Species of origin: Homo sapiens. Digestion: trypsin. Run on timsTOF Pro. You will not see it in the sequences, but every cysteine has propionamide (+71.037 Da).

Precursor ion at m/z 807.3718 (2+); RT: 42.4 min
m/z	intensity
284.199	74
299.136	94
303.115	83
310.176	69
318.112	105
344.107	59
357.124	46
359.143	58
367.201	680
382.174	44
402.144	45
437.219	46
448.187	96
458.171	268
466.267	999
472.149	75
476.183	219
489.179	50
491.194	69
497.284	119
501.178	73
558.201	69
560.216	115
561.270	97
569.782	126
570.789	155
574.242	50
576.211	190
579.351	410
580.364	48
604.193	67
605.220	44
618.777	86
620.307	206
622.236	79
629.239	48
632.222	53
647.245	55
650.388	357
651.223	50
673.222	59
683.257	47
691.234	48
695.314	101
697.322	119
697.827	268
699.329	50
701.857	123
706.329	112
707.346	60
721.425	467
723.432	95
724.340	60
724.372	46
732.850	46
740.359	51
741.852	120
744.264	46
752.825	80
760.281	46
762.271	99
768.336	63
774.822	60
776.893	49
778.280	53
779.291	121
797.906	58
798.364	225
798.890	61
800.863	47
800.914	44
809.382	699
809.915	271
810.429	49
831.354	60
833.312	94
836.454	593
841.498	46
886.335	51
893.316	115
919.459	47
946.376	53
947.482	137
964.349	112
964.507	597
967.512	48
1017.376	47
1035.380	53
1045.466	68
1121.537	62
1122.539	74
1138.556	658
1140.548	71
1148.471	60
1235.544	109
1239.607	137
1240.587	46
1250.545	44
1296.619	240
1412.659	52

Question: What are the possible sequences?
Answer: {"MADGTCQDAAIVGYK": "firm"}

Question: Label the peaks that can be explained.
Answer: 310.176 -> y2, 367.201 -> y3, 466.267 -> y4, 579.351 -> y5, 650.388 -> y6, 721.425 -> y7, 836.454 -> y8, 964.507 -> y9, 1138.556 -> y10, 569.782 -> y10(2+), 1239.607 -> y11, 620.307 -> y11(2+), 1296.619 -> y12, 706.329 -> y13(2+), 741.852 -> y14(2+), 318.112 -> b3, 476.183 -> b5, 778.280 -> b7, 893.316 -> b8, 964.349 -> b9, 1035.380 -> b10, 1148.471 -> b11, 947.482 -> y9-17, 1121.537 -> y10-17, 561.270 -> y10-17(2+), 697.322 -> y13-18(2+), 732.850 -> y14-18(2+), 357.124 -> b4-18, 458.171 -> b5-18, 632.222 -> b6-18, 760.281 -> b7-18, 1017.376 -> b10-18, 448.187 -> a5, 798.364 -> parent-18(2+), 284.199 -> internal-AIV, 303.115 -> internal-CQ, 489.179 -> internal-CQDA, 1122.539 -> y10-17 13C

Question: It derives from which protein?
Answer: Profilin-1 (PFN1, P07737), residues 12 to 26.

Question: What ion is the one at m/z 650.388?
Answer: The peak at m/z 650.388 belongs to y6, i.e. the last 6 residues (AIVGYK), charge 1+.